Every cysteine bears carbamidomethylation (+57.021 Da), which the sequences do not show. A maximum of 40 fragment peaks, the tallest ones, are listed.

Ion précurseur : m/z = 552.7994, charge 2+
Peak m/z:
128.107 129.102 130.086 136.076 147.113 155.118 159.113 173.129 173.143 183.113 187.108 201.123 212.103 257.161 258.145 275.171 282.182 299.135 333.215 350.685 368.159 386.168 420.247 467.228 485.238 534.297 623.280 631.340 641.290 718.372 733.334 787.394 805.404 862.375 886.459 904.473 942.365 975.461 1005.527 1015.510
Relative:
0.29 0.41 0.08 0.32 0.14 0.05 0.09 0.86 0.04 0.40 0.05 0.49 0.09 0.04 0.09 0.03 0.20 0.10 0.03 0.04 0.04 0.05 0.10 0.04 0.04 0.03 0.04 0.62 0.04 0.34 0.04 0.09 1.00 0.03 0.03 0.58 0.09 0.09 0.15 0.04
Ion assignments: 129.10 y1-H2O | 130.09 y1-NH3 | 147.11 y1 | 159.11 internal VS-CO | 173.13 a2 | 183.11 b2-H2O | 187.11 internal VS | 201.12 b2 | 212.10 internal PN | 282.18 b3-H2O | 299.14 internal SPN | 333.22 y3 | 350.69 y7-H2O²⁺ | 386.17 internal SSPN | 420.25 y4 | 485.24 internal PNSSV | 631.34 y6 | 718.37 y7 | 787.39 y8-H2O | 805.40 y8 | 886.46 y9-H2O | 904.47 y9 | 1005.53 y10
ID: VTVSSPNSSVK, 99%
Modifications: none; Elemental formula: C46H81N13O18; Precursor error: +1.8 ppm; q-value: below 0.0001; Species: Solanum lycopersicum; Observed mass: 1103.584 Da

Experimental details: The sample was taken from Solanum lycopersicum. Recorded for this sample: strain: Micro-Tom; material: stamens from 10 mm floral buds. Protease for the digest: trypsin. The instrument was Q Exactive.